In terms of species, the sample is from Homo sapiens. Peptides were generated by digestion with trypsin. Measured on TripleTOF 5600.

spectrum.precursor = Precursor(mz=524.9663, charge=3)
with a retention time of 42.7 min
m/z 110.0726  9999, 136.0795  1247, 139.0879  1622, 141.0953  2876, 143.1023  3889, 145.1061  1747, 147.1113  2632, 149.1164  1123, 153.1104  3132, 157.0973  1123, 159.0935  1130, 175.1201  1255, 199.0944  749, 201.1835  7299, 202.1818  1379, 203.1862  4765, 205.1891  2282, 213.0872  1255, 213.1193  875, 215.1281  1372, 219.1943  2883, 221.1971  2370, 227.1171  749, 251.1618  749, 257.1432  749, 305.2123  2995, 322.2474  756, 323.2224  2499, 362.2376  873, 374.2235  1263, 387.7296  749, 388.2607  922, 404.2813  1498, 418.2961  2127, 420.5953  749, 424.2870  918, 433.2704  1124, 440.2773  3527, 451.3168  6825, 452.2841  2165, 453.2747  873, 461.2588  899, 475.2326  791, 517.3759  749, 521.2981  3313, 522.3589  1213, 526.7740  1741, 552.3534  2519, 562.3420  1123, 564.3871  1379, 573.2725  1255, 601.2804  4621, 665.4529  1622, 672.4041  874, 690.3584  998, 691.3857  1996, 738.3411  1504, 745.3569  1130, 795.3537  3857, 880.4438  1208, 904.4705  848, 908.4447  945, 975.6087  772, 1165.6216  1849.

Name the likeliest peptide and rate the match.
#1 (+304.21)-FC(+45.99)HGILTK(+304.21), probability 0.98

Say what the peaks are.
110.07: H immonium
305.21: whole tag
424.29: a1
451.32: y1
452.28: b1
601.28: b2
665.45: y3
738.34: b3
795.35: b4
908.44: b5

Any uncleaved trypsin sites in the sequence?
There are none.

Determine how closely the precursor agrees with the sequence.
The computed m/z is 524.9665; the error is therefore -0.4 ppm.